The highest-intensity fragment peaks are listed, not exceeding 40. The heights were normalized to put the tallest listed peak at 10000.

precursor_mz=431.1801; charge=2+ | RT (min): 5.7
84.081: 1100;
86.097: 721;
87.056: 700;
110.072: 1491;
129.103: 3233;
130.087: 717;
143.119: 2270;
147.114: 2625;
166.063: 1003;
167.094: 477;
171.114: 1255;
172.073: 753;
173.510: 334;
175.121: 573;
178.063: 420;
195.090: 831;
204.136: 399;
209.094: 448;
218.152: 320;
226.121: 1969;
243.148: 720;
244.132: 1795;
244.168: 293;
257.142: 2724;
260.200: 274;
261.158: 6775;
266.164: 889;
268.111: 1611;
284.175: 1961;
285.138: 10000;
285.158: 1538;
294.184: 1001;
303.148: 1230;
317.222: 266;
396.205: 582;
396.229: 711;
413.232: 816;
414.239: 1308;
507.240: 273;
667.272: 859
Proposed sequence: GHC[Carbamidomethyl]TAC[Carbamidomethyl]R (prob. 90%)
Modifications: carbamidomethylation on C3 and carbamidomethylation on C6 | Backbone bonds with an ion: 3 of 6 | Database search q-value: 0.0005 | Protein match: Acetyl-CoA carboxylase (ACC1, Q00955) | Position in protein: 452-458 | Protein's organism: Saccharomyces cerevisiae | Residues whose order the peaks leave open: G1-H2, T4-C6
Fragment annotation: H immonium at 110.072; y5 at 667.272; b2 at 195.090; y1 at 175.121; a2 at 167.094; y4 at 507.240

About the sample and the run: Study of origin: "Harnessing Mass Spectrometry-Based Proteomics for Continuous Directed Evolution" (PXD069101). Sample source (organism): Saccharomyces cerevisiae. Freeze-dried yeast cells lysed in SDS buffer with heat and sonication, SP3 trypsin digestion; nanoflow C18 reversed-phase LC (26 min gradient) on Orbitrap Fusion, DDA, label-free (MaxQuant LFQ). Recorded for this sample: method: nano C18 LC, Orbitrap Fusion DDA, label-free. Peptides were produced with trypsin as the protease. Frag. method: HCD.